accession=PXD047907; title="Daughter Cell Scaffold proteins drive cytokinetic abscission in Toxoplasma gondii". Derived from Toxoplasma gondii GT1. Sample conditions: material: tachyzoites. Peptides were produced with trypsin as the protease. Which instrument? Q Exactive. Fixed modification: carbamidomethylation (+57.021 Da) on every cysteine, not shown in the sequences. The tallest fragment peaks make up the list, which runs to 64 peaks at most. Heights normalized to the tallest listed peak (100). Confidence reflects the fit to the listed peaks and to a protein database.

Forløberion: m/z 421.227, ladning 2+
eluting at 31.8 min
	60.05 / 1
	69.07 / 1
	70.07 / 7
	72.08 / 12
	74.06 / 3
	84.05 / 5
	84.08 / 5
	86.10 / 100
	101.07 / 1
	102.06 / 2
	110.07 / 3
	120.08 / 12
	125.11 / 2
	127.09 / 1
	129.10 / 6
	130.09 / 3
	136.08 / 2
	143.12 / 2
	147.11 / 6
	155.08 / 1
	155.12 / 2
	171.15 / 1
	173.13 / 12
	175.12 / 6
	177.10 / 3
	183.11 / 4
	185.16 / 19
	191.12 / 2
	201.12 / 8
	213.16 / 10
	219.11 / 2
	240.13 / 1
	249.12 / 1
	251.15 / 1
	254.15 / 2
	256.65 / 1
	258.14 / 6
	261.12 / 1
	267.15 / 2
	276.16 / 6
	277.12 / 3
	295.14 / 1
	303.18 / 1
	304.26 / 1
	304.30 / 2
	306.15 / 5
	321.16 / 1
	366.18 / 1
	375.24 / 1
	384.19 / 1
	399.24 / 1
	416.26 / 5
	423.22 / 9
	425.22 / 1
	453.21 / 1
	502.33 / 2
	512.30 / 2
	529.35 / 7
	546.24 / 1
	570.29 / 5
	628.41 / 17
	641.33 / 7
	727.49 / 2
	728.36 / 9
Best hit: LSAFFEK
Chance of being right: 99%
Share of listed intensity explained: 64%
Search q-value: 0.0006
Organism: Toxoplasma gondii
Measured neutral mass: 840.439 Da
Order not shown by the fragments: none
Fragment annotation:
	60.05 / 1 (immonium S)
	69.07 / 1 (?)
	70.07 / 7 (?)
	72.08 / 12 (?)
	74.06 / 3 (?)
	84.05 / 5 (immonium E-H2O)
	84.08 / 5 (immonium K-NH3)
	86.10 / 100 (immonium L/I)
	101.07 / 1 (?)
	102.06 / 2 (immonium E)
	110.07 / 3 (?)
	120.08 / 12 (immonium F)
	125.11 / 2 (?)
	127.09 / 1 (?)
	129.10 / 6 (y(1)-H2O)
	130.09 / 3 (y(1)-NH3)
	136.08 / 2 (?)
	143.12 / 2 (?)
	147.11 / 6 (y(1))
	155.08 / 1 (?)
	155.12 / 2 (?)
	171.15 / 1 (?)
	173.13 / 12 (a(2))
	175.12 / 6 (?)
	177.10 / 3 (?)
	183.11 / 4 (b(2)-H2O)
	185.16 / 19 (?)
	191.12 / 2 (AF-CO internal)
	201.12 / 8 (b(2))
	213.16 / 10 (?)
	219.11 / 2 (AF internal)
	240.13 / 1 (?)
	249.12 / 1 (FE-CO internal)
	251.15 / 1 (?)
	254.15 / 2 (b(3)-H2O)
	256.65 / 1 (?)
	258.14 / 6 (y(2)-H2O)
	261.12 / 1 (?)
	267.15 / 2 (FF-CO internal)
	276.16 / 6 (y(2))
	277.12 / 3 (FE internal)
	295.14 / 1 (FF internal)
	303.18 / 1 (?)
	304.26 / 1 (?)
	304.30 / 2 (?)
	306.15 / 5 (SAF internal)
	321.16 / 1 (?)
	366.18 / 1 (AFF internal)
	375.24 / 1 (?)
	384.19 / 1 (?)
	399.24 / 1 (?)
	416.26 / 5 (?)
	423.22 / 9 (y(3))
	425.22 / 1 (?)
	453.21 / 1 (SAFF internal)
	502.33 / 2 (?)
	512.30 / 2 (?)
	529.35 / 7 (?)
	546.24 / 1 (?)
	570.29 / 5 (y(4))
	628.41 / 17 (?)
	641.33 / 7 (y(5))
	727.49 / 2 (?)
	728.36 / 9 (y(6))